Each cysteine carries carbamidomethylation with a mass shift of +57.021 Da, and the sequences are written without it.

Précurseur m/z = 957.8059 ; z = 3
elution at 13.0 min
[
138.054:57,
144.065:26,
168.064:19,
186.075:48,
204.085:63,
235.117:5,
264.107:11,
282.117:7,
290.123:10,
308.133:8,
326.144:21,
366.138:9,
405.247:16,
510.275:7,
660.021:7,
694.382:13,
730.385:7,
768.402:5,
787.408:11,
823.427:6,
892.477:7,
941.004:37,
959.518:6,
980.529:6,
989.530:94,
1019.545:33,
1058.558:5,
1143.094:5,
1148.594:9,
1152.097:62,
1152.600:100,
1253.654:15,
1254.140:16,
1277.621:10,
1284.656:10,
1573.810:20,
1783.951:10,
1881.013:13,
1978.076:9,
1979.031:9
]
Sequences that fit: {"STHPPPLPAKEEPVEALTFSR + O-linked sugar of composition HexNAc2Hex1 (+568.212 Da) (site open)": 0.90}
Fragment matches: 138.05 is ox HexNAc fragment | 144.07 is ox HexNAc fragment | 168.06 is ox HexNAc-2H2O | 186.08 is ox HexNAc-H2O | 204.09 is ox HexNAc | 235.12 is int HP | 308.13 is b3-H2O | 326.14 is b3 | 366.14 is ox HexHexNAc | 405.25 is int PPPL | 660.02 is y18 3+ | 694.38 is y6 | 730.39 is b7 | 768.40 is Y0 3+ | 787.41 is y14 2+ | 823.43 is y7 | 892.48 is y16 2+ | 941.00 is y17 2+ | 980.53 is y18-H2O 2+ | 989.53 is y18 2+ | 1019.55 is y9 | 1148.59 is y10 | 1152.10 is Y0 2+ | 1152.60 is Y0 2+ isotope | 1253.65 is Y1 2+ | 1277.62 is y11 | 1284.66 is b12 | 1573.81 is y14 | 1783.95 is y16 | 1881.01 is y17 | 1978.08 is y18

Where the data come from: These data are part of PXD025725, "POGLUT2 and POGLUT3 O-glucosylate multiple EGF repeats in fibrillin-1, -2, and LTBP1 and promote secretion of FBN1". Source species: Homo sapiens. Sample details: strain: HEK293T; material: recombinant protein purified from conditioned medium; genotype: wild type; protein: LTBP1. enzyme=trypsin. Fragment spectra were generated by HCD and measured on Q Exactive.